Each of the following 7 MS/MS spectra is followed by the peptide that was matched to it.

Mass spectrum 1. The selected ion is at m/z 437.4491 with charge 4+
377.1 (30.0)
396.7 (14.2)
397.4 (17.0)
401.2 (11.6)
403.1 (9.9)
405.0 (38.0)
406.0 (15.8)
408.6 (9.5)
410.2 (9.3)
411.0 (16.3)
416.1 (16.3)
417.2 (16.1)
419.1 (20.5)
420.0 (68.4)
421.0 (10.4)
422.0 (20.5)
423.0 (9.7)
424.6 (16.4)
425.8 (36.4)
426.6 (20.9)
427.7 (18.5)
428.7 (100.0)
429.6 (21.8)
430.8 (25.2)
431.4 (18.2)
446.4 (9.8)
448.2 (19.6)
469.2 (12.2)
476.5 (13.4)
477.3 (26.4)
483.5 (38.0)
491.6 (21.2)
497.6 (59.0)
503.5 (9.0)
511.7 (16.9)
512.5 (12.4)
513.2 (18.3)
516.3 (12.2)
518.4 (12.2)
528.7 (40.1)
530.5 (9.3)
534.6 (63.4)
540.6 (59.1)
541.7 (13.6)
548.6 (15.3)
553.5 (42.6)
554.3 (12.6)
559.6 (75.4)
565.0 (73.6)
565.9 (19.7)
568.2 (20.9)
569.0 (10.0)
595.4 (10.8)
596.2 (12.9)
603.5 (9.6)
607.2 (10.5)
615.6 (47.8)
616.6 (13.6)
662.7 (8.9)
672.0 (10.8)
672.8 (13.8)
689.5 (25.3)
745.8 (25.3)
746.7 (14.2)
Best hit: AGEM[+15.9949]LTYAHDTQHEK (secure, 99%)
PTMs: oxidation on M4
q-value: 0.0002
Matched peaks: 483.5 = y8^2; 540.6 = y13^3; 553.5 = b10^2; 559.6 = y14^3; 565.0 = y9^2; 615.6 = y10^2; 672.0 = y11^2

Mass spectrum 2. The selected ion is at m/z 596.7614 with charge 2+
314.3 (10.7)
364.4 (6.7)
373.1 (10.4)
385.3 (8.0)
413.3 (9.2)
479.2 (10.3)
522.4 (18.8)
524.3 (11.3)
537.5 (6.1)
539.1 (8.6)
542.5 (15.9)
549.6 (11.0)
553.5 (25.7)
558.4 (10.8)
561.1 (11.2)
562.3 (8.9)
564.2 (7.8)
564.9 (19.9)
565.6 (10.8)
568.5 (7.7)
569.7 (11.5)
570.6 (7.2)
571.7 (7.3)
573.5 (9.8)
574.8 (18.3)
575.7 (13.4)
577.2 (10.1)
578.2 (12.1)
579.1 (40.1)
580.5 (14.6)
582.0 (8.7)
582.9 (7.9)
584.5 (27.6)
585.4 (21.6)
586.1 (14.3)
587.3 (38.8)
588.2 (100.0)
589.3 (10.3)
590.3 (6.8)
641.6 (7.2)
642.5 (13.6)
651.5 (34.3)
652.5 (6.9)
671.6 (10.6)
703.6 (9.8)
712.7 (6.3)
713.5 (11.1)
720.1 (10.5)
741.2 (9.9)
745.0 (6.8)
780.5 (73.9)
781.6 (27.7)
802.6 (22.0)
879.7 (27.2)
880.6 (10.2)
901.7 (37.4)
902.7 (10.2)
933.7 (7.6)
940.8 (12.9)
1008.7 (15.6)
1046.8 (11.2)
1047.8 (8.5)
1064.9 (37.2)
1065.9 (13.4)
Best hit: SPEVEEEM[+15.9949]AR (secure, 99%)
PTMs: oxidation on M8
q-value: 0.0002
Matched peaks: 314.3 = b3; 385.3 = a4; 413.3 = b4; 522.4 = y4; 542.5 = b5; 553.5 = y9^2; 588.2 = parent-H2O^2; 651.5 = y5; 652.5 = y5+i; 671.6 = b6; 780.5 = y6; 781.6 = y6+i; 879.7 = y7; 880.6 = y7+i; 1008.7 = y8

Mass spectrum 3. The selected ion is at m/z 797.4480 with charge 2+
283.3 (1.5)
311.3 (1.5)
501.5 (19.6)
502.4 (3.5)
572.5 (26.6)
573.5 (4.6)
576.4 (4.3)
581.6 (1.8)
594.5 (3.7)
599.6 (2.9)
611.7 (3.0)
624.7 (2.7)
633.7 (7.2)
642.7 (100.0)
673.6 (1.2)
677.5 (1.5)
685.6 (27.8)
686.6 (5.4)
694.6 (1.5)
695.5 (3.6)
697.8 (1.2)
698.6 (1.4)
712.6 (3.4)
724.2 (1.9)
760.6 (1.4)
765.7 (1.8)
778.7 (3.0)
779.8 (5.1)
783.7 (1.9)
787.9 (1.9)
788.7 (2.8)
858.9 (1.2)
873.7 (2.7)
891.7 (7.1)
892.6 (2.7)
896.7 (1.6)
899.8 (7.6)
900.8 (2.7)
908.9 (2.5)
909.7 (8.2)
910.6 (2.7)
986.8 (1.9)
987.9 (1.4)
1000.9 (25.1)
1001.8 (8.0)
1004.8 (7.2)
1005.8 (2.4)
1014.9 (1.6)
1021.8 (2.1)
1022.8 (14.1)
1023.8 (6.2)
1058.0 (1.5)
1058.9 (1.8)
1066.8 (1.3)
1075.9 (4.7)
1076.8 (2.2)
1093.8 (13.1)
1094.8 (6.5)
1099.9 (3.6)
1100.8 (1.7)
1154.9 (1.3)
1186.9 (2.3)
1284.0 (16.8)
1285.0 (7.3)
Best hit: FYPSVTTILAPGSIK (secure, 99%)
PTMs: none
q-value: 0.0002
Matched peaks: 501.5 = y5; 502.4 = y5+i; 572.5 = y6; 573.5 = y6+i; 576.4 = b5-H2O; 594.5 = b5; 642.7 = y13^2; 685.6 = y7; 686.6 = y7+i; 695.5 = b6; 778.7 = b7-H2O; 788.7 = parent-H2O^2; 891.7 = b8-H2O; 892.6 = b8-H2O+i; 899.8 = y9; 900.8 = y9+i; 909.7 = b8; 910.6 = b8+i; 1000.9 = y10; 1001.8 = y10+i; 1004.8 = b9-H2O; 1022.8 = b9; 1023.8 = b9+i; 1075.9 = b10-H2O; 1093.8 = b10; 1094.8 = b10+i; 1099.9 = y11; 1100.8 = y11+i; 1186.9 = y12; 1284.0 = y13; 1285.0 = y13+i

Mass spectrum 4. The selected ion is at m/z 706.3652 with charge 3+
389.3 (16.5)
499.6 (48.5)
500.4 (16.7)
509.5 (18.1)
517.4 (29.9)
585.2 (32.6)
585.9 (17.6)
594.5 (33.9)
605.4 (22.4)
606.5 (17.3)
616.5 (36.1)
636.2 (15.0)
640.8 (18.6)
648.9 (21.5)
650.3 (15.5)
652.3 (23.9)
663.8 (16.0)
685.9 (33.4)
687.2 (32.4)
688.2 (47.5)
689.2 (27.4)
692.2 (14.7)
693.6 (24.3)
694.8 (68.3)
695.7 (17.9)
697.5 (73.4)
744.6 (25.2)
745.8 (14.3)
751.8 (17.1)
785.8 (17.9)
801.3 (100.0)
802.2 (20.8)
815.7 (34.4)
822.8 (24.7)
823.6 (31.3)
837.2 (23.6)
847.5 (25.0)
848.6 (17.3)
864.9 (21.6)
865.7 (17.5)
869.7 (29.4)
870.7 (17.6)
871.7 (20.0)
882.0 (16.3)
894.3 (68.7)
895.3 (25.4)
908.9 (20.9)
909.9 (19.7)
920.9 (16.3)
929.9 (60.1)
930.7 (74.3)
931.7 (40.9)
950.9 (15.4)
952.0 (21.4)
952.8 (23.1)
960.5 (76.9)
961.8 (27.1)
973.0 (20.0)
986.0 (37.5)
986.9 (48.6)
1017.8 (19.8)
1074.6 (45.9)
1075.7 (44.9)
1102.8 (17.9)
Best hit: APLESYADIGGLDAQVQEIK (secure, 99%)
PTMs: none
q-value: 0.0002
Protein match: AAA+ ATPase domain-containing protein (SELMODRAFT_267030, D8R6E7)
Protein's organism: Selaginella moellendorffii
Matched peaks: 389.3 = y3; 509.5 = b10^2; 517.4 = y4; 594.5 = b12^2; 616.5 = y5; 636.2 = y12^2; 693.6 = y13^2; 744.6 = y6; 745.8 = y6+i; 751.8 = b15^2; 801.3 = b16^2; 815.7 = y7; 847.5 = b8; 848.6 = b8+i; 929.9 = b18^2; 930.7 = y8; 931.7 = y8+i; 960.5 = b9; 986.0 = b19^2; 1017.8 = b10; 1074.6 = b11

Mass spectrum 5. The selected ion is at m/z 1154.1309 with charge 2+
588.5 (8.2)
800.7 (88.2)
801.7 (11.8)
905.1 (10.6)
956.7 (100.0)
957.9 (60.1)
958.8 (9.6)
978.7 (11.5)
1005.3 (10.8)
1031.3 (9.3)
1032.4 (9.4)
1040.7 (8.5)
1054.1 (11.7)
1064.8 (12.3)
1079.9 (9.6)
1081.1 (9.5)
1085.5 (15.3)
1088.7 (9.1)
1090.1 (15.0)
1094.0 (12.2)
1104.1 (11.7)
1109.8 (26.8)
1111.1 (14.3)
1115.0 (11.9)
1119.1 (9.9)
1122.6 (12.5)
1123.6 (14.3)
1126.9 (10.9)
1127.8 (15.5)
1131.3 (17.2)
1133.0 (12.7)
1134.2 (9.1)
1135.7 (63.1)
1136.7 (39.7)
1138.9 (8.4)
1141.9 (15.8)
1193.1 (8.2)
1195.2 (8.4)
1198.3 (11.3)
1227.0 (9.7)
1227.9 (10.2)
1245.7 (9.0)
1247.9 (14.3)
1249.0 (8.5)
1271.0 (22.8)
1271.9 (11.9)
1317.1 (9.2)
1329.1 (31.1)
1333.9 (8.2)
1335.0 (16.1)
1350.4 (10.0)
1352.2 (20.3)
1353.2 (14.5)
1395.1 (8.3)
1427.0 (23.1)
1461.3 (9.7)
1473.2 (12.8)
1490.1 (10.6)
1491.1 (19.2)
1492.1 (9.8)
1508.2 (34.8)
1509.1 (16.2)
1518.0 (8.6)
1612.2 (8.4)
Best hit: IEILINNAGVNSIGVPDLEQAK (probable, 90%)
PTMs: none
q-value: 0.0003
Matched peaks: 588.5 = y5; 800.7 = y7; 801.7 = y7+i; 956.7 = y9; 957.9 = y9+i; 1138.9 = y11-H2O; 1271.0 = y12; 1271.9 = y12+i; 1333.9 = b13-H2O; 1335.0 = b13-NH3; 1427.0 = y14; 1490.1 = b15-H2O; 1491.1 = b15-NH3; 1492.1 = b15-NH3+i; 1508.2 = b15; 1509.1 = b15+i; 1612.2 = y16

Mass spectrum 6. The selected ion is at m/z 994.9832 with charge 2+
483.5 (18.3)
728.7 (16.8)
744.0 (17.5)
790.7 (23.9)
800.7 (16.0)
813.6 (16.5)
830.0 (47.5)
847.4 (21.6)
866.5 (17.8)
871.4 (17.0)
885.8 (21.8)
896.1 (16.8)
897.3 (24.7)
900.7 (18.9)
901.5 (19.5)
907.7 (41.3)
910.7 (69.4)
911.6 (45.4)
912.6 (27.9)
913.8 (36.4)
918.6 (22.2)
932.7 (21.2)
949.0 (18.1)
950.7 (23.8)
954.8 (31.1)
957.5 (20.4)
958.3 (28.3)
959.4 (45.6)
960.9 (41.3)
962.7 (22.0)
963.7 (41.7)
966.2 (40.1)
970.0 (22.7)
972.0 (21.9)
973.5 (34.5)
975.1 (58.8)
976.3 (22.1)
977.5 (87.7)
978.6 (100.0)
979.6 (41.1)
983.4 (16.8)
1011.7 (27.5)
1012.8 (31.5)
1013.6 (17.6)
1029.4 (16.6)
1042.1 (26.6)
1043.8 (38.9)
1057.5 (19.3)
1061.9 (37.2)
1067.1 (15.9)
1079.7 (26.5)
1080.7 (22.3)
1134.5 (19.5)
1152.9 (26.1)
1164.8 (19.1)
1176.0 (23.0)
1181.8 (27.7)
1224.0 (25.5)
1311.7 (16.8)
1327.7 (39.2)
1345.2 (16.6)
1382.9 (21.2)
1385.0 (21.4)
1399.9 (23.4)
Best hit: AFGM[+15.9949]LAGGSGLTPM[+15.9949]YQVTR (probable, 90%)
PTMs: oxidation on M4 and oxidation on M14
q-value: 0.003
Matched peaks: 813.6 = y6; 910.7 = y7; 911.6 = y7+i; 978.6 = b11; 979.6 = b11+i; 1011.7 = y8; 1079.7 = b12; 1080.7 = b12+i; 1181.8 = y10; 1382.9 = y13

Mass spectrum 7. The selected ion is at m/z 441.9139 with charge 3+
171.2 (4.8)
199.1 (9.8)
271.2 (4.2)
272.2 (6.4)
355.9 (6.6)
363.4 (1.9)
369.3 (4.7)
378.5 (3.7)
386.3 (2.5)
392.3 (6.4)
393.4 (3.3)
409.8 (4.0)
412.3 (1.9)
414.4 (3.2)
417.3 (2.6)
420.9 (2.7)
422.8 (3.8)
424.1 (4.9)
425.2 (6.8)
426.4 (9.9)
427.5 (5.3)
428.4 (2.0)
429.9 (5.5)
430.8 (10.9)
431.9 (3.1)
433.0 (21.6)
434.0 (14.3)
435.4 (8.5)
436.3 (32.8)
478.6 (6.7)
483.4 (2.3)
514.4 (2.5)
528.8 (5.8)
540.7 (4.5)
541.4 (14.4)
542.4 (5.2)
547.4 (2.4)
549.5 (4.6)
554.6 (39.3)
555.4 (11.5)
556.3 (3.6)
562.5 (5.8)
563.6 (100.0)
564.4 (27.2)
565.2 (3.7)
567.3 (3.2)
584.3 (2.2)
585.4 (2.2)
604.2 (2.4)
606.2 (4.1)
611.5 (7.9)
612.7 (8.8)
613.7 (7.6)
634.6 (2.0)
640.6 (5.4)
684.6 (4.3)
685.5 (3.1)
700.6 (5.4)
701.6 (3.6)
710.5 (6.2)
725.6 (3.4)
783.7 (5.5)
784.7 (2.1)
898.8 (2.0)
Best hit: VVVKEEVDGPPR (secure, 99%)
PTMs: none
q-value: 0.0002
Matched peaks: 199.1 = b2; 272.2 = y2; 369.3 = y3; 392.3 = b7^2; 426.4 = y4 or b4; 436.3 = parent-H2O^3; 541.4 = y5; 542.4 = y5+i; 554.6 = y10-H2O^2; 563.6 = y10^2; 612.7 = y11^2; 640.6 = y6; 684.6 = b6; 783.7 = b7; 784.7 = b7+i

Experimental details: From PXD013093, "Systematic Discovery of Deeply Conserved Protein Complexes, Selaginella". Sample from Selaginella moellendorffii. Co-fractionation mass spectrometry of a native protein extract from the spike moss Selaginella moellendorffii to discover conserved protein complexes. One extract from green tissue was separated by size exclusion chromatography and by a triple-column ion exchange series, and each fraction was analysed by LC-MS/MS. Cleavage enzyme: trypsin. Acquisition was done on Orbitrap Fusion Lumos. The fragment scans are low resolution (about ±0.5 m/z).